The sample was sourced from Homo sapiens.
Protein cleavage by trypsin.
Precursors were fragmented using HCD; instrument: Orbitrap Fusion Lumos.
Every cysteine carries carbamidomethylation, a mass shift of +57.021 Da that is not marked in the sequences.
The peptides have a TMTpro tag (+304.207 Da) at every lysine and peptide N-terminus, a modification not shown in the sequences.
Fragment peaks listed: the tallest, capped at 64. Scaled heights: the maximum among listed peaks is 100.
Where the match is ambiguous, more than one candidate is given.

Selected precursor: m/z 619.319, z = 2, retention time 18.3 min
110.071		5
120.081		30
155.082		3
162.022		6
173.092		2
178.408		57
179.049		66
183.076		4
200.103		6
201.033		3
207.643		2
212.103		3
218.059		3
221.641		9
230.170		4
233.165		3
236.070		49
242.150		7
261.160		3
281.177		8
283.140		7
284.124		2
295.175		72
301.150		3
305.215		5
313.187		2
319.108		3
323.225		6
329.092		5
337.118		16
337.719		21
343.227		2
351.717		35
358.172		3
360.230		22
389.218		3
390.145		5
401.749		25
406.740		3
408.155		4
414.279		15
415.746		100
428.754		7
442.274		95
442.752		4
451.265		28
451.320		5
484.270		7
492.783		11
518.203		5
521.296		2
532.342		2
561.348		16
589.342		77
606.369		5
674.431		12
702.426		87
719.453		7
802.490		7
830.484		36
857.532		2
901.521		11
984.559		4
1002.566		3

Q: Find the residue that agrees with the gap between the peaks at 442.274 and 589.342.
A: The difference is 147.068, which corresponds to phenylalanine (F), residue mass 147.068.

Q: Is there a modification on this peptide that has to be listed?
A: Negative.

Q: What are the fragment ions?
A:
ion	m/z
y(1)	179.049
y(2)	236.070
y(3)	337.118
y(4)	408.155
b(1)	442.274
b(2)	589.342
b(3)	702.426
b(4)	830.484
b(4)²⁺	415.746
b(5)	901.521
b(5)²⁺	451.265
b(6)	1002.566
y(2)-H2O	218.059
y(3)-H2O	319.108
y(4)-H2O	390.145
y(5)-H2O	518.203
b(4)-H2O²⁺	406.740
b(5)-NH3²⁺	442.752
b(6)-H2O	984.559
b(6)-H2O²⁺	492.783
b(7)-H2O²⁺	521.296
a(1)	414.279
a(2)	561.348
a(3)	674.431
a(4)	802.490
internal AT-H2O	155.082
internal AT	173.092
internal QA	200.103
internal FL-CO	233.165
internal LQ	242.150
internal FL	261.160
internal QAT-H2O	283.140
internal QAT	301.150
internal LQA	313.187
internal QATG	358.172
internal FLQ	389.218
imm. H	110.071
imm. F	120.081
intact tag	305.215

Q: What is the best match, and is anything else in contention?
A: HFLQATGC 99%

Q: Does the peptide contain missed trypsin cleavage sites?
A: The peptide contains none.

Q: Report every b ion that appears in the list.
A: b1, b2, b3, b4, b5 and b6.

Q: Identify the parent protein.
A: N-acetylglucosamine-6-phosphate deacetylase (AMDHD2, Q9Y303), residues 341 to 348.